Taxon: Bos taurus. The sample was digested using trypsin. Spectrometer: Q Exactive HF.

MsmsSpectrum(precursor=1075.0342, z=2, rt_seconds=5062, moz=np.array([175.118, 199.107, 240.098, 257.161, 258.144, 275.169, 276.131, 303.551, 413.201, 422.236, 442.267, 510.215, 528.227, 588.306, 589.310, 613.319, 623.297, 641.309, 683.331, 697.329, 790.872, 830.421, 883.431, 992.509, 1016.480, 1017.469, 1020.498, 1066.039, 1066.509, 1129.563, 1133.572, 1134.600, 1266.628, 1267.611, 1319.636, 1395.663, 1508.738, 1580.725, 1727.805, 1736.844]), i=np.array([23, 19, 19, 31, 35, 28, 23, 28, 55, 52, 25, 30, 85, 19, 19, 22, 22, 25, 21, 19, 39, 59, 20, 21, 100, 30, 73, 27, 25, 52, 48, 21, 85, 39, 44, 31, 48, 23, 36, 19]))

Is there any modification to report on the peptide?
No, none.

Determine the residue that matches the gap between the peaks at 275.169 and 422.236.
Observed 147.067, residue mass 147.068, matched to phenylalanine (F).

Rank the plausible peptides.
PTVDDILEHIGEFNFFQK [almost certain]

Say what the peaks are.
199.107 b2
257.161 y2-18
258.144 y2-17
275.169 y2
276.131 FQ internal
413.201 b4
422.236 y3
510.215 b5-18
528.227 b5
613.319 a6
623.297 b6-18
641.309 b6
790.872 b14(2+)
830.421 y6
883.431 b8
1016.480 y8
1020.498 b9
1066.039 p-18(2+)
1066.509 p-17(2+)
1129.563 y9
1133.572 b10
1266.628 y10
1319.636 b12
1395.663 y11
1508.738 y12
1580.725 b14
1727.805 b15
1736.844 y14

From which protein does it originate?
Solute carrier family 22 member 2 (SLC22A2, E1BHW6), residues 2 to 19.